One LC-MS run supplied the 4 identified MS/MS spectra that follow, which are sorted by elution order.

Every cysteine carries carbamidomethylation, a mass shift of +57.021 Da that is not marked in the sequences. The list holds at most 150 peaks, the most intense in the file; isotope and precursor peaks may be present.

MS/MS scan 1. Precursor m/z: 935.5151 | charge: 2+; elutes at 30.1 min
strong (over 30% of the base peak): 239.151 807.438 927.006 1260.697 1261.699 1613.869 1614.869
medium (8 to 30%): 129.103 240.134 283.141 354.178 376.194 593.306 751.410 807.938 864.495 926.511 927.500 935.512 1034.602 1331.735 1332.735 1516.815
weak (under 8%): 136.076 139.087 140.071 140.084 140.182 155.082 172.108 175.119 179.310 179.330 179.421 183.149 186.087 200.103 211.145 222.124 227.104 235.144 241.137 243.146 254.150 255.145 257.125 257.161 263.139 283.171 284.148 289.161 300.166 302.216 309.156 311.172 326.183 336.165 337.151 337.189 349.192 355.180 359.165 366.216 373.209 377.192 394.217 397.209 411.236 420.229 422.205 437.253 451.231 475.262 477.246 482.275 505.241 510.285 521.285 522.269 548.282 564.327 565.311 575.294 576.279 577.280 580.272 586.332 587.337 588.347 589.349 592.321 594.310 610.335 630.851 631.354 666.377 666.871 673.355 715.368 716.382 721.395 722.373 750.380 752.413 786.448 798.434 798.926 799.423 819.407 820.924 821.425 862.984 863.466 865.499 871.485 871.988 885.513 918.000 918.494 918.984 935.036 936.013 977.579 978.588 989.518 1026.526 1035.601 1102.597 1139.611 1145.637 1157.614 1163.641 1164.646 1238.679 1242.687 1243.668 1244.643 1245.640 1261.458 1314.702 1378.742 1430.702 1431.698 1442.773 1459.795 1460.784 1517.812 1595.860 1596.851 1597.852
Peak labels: y1 175.119; y2 289.161; y3 376.194; y4 475.262; y5 588.347; y6 751.410; y7 864.495; y8 977.579; y9 1034.602; y10 1163.641; y11 1260.697; y11(2+) 630.851; y12 1331.735; y12(2+) 666.377; y13 1459.795; y14 1516.815; y15 1613.869; y15(2+) 807.438; y16(2+) 871.485; b2 257.161; b4 411.236; b6 610.335; y3-17 359.165; y10-18 1145.637; y11-18 1242.687; y11-17 1243.668; y12-17 1314.702; y13-17 1442.773; y13-18(2+) 721.395; y15-18 1595.860; y15-17 1596.851; y15-18(2+) 798.434; y15-17(2+) 798.926; b2-18 239.151; b2-17 240.134; b3-17 337.189; b5-18 521.285; b5-17 522.269; b6-18 592.321; b6-17 593.306; b8-17 819.407; b11-17 1102.597; b13-17 1378.742; p-18(2+) 926.511; p-17(2+) 927.006; p(2+) 935.512; int(PG) 155.082; int(QA-28) 172.108; int(GQ) 186.087; int(QA) 200.103; int(PE) 227.104; int(GQA) 257.125; int(PGQ) 283.141; int(PGQA) 354.178; int(PEGL) 397.209; int(PGQAP) 451.231; int(PGQAPE) 580.272; int(PEGLIY) 673.355; Y immonium 136.076; b2-17+i 241.137; int(PGQA)+i 355.180; y5+i 589.349; b6-17+i 594.310; y11(2+)+i 631.354; y6+i 752.413; y15-17(2+)+i 799.423; y15(2+)+i 807.938; y7+i 865.499; y16(2+)+i 871.988; p-17(2+)+i 927.500; p(2+)+i 936.013; y8+i 978.588; y9+i 1035.601; y10+i 1164.646; y11+i 1261.699; y12+i 1332.735; y14+i 1517.812; y15-17+i 1597.852; y15+i 1614.869
Rank 1: QKPGQAPEGLIYLVSNR, high

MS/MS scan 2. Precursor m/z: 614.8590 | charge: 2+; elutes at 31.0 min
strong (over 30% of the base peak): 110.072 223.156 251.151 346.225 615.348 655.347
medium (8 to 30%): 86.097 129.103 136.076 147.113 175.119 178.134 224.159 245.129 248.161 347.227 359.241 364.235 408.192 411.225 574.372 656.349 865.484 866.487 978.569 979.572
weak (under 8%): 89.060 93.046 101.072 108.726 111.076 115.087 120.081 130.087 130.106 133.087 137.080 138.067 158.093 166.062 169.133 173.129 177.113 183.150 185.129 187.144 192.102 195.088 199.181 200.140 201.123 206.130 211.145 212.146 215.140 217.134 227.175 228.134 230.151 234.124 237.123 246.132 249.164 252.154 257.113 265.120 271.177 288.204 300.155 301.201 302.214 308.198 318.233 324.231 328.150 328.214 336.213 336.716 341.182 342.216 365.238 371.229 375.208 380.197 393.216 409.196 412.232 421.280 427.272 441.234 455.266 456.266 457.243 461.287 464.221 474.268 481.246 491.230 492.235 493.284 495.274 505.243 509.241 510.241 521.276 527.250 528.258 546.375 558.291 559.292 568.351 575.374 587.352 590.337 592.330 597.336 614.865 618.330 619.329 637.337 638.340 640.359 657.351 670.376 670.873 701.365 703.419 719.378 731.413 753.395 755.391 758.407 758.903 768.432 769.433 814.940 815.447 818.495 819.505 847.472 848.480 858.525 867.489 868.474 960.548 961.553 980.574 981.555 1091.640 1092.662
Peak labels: y1 147.113; y2 248.161; y3 411.225; y4 558.291; y5 655.347; y6 768.432; y7 865.484; y8 978.569; b2 251.151; b3 364.235; b4 461.287; b5 574.372; b6(2+) 336.213; b7 818.495; b8 981.555; y1-18 129.103; y1-17 130.087; y2-18 230.151; y3-18 393.216; y5-18 637.337; y7-18 847.472; b3-18 346.225; a2 223.156; a5 546.375; int(IP-28) 183.150; int(II-28) 199.181; int(IP) 211.145; int(PF-28) 217.134; int(II) 227.175; int(YT-28) 237.123; int(PF) 245.129; int(YT) 265.120; int(PIP) 308.198; int(IIP) 324.231; int(PFY) 408.192; int(IPIP) 421.280; int(PIPF) 455.266; int(PFYT) 509.241; int(IPFY) 521.276; int(PIPFY) 618.330; int(PIPFYT) 719.378; L/I immonium 86.097; H immonium 110.072; F immonium 120.081; Y immonium 136.076; H immonium+i 111.076; y1-18+i 130.106; Y immonium+i 137.080; int(IP)+i 212.146; a2+i 224.159; int(PF)+i 246.132; y2+i 249.164; b2+i 252.154; b6(2+)+i 336.716; b3-18+i 347.227; b3+i 365.238; int(PFY)+i 409.196; y3+i 412.232; int(PIPF)+i 456.266; int(PFYT)+i 510.241; y4+i 559.292; b5+i 575.374; int(PIPFY)+i 619.329; y5-18+i 638.340; y5+i 656.349; y5+2i 657.351; y6+i 769.433; b7+i 819.505; y7-18+i 848.480; y7+i 866.487; y7+2i 867.489; y8+i 979.572; y8+2i 980.574
Rank 1: HIIPIPFYTK, high

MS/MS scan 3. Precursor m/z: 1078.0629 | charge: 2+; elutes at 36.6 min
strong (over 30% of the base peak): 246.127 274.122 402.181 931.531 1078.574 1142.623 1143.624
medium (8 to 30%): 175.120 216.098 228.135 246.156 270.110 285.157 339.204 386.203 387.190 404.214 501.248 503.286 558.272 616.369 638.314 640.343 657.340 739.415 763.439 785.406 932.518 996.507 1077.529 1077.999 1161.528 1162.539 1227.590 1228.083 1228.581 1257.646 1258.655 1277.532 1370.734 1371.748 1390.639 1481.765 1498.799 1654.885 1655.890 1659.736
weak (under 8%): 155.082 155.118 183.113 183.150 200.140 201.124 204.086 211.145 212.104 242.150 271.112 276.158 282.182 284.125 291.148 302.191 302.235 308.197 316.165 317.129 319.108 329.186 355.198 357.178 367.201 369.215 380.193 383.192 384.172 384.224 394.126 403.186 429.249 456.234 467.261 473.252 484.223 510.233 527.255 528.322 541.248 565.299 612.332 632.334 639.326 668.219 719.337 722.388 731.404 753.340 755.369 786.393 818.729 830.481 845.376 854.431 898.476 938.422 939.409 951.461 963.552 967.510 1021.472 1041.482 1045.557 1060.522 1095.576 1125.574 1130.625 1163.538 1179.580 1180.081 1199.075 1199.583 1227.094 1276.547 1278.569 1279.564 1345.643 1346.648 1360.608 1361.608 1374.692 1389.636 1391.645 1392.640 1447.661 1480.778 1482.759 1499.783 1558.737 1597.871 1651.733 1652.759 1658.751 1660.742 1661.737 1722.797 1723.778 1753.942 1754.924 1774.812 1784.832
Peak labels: y2 276.158; y3 404.214; y4 503.286; y5 616.369; y6 763.439; y8 931.531; y9 1045.557; y10 1142.623; y11 1257.646; y12 1370.734; y13 1498.799; y14 1597.871; y15 1654.885; y16 1753.942; b2 274.122; b3 402.181; b4 501.248; b5 558.272; b6 657.340; b7 785.406; b8 898.476; y3-18 386.203; y3-17 387.190; y13-18 1480.778; y13-17 1481.765; y17-18(2+) 932.518; b3-18 384.172; b4-17 484.223; b5-17 541.248; b6-18 639.326; b13-18 1374.692; a2 246.127; a4 473.252; int(QV-28) 200.140; int(PN) 212.104; int(QV) 228.135; int(IQ) 242.150; int(QVG) 285.157; int(PAF) 316.165; int(QLD) 357.178; int(PNPA) 380.193; int(QVGV) 384.224; int(PAFL) 429.249; int(PAFLV) 528.322; int(PNPAFL) 640.343; b3+i 403.186; y10+i 1143.624; y11+i 1258.655; y12+i 1371.748; y13-17+i 1482.759; y15+i 1655.890
Rank 1: CIQVGVQLDPNPAFLVQEK, high

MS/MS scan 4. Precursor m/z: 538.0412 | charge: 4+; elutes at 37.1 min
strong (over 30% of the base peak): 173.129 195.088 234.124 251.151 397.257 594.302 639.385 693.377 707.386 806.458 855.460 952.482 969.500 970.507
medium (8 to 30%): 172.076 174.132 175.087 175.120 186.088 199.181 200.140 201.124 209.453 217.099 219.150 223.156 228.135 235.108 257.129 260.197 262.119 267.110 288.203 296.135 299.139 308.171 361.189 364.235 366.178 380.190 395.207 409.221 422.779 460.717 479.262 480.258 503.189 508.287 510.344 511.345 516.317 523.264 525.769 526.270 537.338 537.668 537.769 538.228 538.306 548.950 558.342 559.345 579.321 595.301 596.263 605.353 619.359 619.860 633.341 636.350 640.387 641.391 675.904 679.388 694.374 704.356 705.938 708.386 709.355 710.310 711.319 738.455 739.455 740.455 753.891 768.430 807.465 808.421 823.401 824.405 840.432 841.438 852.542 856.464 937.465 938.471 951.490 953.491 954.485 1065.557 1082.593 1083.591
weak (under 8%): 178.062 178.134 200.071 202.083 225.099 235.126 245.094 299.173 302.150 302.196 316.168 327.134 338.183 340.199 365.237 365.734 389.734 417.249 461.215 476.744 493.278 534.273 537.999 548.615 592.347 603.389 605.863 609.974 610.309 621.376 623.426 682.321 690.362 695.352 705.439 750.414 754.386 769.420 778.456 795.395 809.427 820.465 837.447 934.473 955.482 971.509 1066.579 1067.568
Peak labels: y2 260.197; y3 397.257; y4 510.344; y5 639.385; y6 768.430; y7 855.460; y8 969.500; y9 1082.593; b2 262.119; b3 361.189; b8 840.432; b9 954.485; b10 1067.568; y5-18 621.376; y6-18 750.414; y7-18 837.447; y8-18 951.490; y8-17 952.482; y8-17(2+) 476.744; y9-17 1065.557; b2-17 245.094; b8-17 823.401; b9-17 937.465; b10-17(2+) 525.769; a2 234.124; int(ASH) 296.135; int(IAN) 299.173; int(SHI) 338.183; int(LHI) 364.235; int(VASH) 395.207; int(ASHI) 409.221; int(ELHI) 493.278; a2+i 235.126; int(LHI)+i 365.237; y4+i 511.345; b10-17(2+)+i 526.270; y5+i 640.387; b8-17+i 824.405; b8+i 841.438; y7+i 856.464; b9-17+i 938.471; y8-17+i 953.491; b9+i 955.482; y8+i 970.507; y8+2i 971.509; y9+i 1083.591
Rank 1: NFVASHIANILNSEELHIK, high

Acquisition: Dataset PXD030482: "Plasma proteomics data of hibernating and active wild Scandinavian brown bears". Sample from Ursus arctos arctos. Plasma proteomics of wild subadult Scandinavian brown bears sampled during hibernation (winter) and in the active state (summer). Paired winter and summer samples from the same bears allow identification of proteins linked to hibernation physiology. Experimental condition: material: blood plasma (EDTA); extract: 50K MWCO filter permeate. Protease: trypsin. Spectra from Q Exactive HF, fragmentation method HCD.